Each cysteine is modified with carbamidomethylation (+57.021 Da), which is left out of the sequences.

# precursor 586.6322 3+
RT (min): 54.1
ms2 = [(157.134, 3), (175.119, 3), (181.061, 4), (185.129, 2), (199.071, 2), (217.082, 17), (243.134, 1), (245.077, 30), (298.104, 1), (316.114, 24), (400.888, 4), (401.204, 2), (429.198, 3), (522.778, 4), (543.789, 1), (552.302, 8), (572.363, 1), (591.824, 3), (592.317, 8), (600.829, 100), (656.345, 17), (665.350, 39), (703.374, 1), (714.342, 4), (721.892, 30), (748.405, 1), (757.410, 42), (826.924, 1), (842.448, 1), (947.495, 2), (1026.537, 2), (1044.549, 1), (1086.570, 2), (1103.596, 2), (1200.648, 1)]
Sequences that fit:
* DEAIEPPFSAEQLRR: 0.99
Elemental formula: C76H120N22O26; Theoretical neutral mass: 1756.8744 Da; Explained intensity: 93%; From protein: DNA replication licensing factor MCM6 (MCM6, P53091); Protein positions: 739-753; Protein's organism: Saccharomyces cerevisiae; Neutral mass: 1756.875 Da
Fragment annotation: 157.134 internal AI-CO; 175.119 y1; 185.129 internal AI; 217.082 a2; 243.134 internal IE; 245.077 b2; 298.104 b3-H2O; 316.114 b3; 401.204 a4; 429.198 b4; 543.789 y9-NH3++; 552.302 y9++; 572.363 y4; 591.824 y10-H2O++; 592.317 y10-NH3++; 600.829 y10++; 656.345 y11-H2O++; 665.350 y11++; 721.892 y12++; 748.405 y13-H2O++; 757.410 y13++; 842.448 y7-NH3; 1086.570 y9-NH3; 1103.596 y9; 1200.648 y10

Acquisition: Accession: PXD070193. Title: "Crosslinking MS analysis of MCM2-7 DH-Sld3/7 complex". Organism: Saccharomyces cerevisiae. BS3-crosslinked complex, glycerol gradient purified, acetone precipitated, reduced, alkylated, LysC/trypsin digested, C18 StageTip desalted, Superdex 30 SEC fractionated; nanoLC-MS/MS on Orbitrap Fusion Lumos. Conditions of this sample: run type: fraction series; material: purified MCM2-7 double hexamer-Sld3/Sld7 protein complex; treatment: BS3 crosslinking; dose: 5 mM BS3; extract: tryptic peptides, size exclusion enriched crosslinked peptides; fraction: SEC fraction 10. The digesting enzyme was trypsin. The mass spectrometer used for acquisition was Orbitrap Fusion Lumos.